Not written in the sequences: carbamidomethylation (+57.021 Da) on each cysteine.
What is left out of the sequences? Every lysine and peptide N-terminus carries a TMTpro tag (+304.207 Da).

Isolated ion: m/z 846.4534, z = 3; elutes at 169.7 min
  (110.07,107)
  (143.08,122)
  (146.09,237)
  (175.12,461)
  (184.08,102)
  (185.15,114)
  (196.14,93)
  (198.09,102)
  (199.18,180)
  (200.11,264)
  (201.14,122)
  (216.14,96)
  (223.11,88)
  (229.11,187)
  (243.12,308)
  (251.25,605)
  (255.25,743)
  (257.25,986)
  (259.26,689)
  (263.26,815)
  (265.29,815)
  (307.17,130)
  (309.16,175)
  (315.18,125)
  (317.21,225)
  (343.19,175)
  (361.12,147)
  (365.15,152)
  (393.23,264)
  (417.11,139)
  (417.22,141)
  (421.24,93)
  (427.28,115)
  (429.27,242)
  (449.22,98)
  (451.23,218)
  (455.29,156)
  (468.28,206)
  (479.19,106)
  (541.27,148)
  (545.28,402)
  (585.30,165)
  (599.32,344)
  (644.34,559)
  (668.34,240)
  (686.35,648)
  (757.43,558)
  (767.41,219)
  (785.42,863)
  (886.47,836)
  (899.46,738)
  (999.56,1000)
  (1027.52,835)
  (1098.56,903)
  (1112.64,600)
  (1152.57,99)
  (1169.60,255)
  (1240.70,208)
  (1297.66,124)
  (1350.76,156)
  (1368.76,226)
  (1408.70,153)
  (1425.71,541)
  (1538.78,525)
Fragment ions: {"175.12": "y1", "417.22": "y3", "545.28": "y4", "644.34": "y5", "757.43": "y6", "886.47": "y7", "999.56": "y8", "1112.64": "y9", "1240.70": "y10", "1368.76": "y11", "468.28": "b1", "599.32": "b2", "686.35": "b3", "785.42": "b4", "899.46": "b5", "1027.52": "b6", "1098.56": "b7", "1169.60": "b8", "1297.66": "b9", "1425.71": "b10", "1350.76": "y11-18", "668.34": "b3-18", "767.41": "b4-18", "1152.57": "b8-17", "1408.70": "b10-17", "455.29": "int(LEIV)"}
Peptide: YMSVNQAAQQLLEIVQNQR
Certainty: confident, 99%
Formula: C103[13C]7H182N30[15N]2O34S; Mass error: -0.3 ppm; Explained intensity: 53%; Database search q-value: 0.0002; Precursor neutral mass: 2536.338 Da; Order not shown by the fragments: N17-Q18

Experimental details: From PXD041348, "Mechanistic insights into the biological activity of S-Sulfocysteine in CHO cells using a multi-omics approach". The sample comes from Cricetulus griseus. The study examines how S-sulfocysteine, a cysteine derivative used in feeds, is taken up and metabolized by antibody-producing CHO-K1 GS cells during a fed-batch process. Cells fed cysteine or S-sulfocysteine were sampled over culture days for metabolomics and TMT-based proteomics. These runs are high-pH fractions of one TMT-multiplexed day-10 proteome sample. Sample conditions: run type: fraction series; strain: CHO-K1 GS; material: cells; extract: tryptic peptides, high pH reversed-phase fraction; fraction: fraction 4. Enzyme: trypsin. The mass spectrometer was timsTOF Pro.